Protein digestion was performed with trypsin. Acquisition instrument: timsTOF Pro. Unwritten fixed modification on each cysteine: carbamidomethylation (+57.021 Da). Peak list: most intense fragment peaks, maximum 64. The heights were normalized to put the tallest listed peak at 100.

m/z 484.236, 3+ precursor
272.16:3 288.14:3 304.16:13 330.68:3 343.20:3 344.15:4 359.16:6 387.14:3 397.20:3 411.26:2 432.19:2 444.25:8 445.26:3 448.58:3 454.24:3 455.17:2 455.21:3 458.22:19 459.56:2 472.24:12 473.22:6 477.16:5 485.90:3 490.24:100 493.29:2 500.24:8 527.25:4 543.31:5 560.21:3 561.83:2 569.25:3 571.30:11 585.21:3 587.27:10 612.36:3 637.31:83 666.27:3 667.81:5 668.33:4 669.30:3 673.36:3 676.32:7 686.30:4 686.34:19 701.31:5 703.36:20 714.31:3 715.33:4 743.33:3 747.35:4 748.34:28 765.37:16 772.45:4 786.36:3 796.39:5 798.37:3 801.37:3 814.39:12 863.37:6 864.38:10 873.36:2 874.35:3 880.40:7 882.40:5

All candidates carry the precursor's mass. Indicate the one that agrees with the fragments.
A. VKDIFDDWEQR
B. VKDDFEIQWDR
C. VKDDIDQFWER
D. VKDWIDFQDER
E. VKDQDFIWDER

VKDDIDQFWER, option C. b and y ion matches: 2 for A, 3 for B, 11 for C, 3 for D and 3 for E.

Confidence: 99%
Peak labels: y2 (304.16), b3 (343.20), int(KDD) (359.16), y6-NH3++ (432.19), b4 (458.22), y3-H2O (472.24), y3-NH3 (473.22), y3 (490.24), a5 (543.31), b5 (571.30), y4 (637.31), y10-NH3++ (667.81), y10++ (676.32), b6 (686.34), y5-H2O (747.35), y5-NH3 (748.34), y5 (765.37), b7-H2O (796.39), b7 (814.39), y6-NH3 (863.37), y6 (880.40)